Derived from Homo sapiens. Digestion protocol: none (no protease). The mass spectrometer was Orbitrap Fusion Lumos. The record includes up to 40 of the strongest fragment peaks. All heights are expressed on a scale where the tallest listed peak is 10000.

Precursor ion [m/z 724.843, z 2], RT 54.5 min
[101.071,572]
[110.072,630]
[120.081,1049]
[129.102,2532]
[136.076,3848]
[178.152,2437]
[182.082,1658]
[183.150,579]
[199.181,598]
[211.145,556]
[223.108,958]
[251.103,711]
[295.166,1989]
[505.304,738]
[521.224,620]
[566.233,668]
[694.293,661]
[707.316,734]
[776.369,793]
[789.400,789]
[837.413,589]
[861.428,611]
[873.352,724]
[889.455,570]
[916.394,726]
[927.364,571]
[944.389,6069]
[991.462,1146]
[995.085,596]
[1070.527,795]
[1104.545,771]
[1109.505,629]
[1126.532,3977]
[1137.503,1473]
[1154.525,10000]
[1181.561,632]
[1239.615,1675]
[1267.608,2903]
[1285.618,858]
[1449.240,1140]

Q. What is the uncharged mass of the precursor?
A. 1447.671 Da, from (m/z − 1.00728) × 2.

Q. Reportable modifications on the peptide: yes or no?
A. None to report.

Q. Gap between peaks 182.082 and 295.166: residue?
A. The interval measures 113.084 and matches leucine or isoleucine (L/I), residue mass 113.084.

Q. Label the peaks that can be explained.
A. y1+ +Y at 182.08, y2+ +L at 295.17, y4+ +PL at 505.30, y9+ at 1070.53, y11+ +SQ at 1285.62, b2+ +YS at 251.10, b7+ at 873.35, b8+ +A at 944.39, b9++ +P at 521.22, b10+ +L at 1154.53, b11+ +L at 1267.61, y10-NH3+ at 1181.56, b8-NH3+ at 927.36, b10-NH3+ at 1137.50, a2+ at 223.11, a8+ at 916.39, a10+ at 1126.53, a11+ at 1239.62, int(PL-CO) at 183.15, int(PL) at 211.15, Q immonium at 101.07, H immonium at 110.07, Y immonium at 136.08

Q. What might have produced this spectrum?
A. YSQDNQHAPLLY
P(correct): 0.99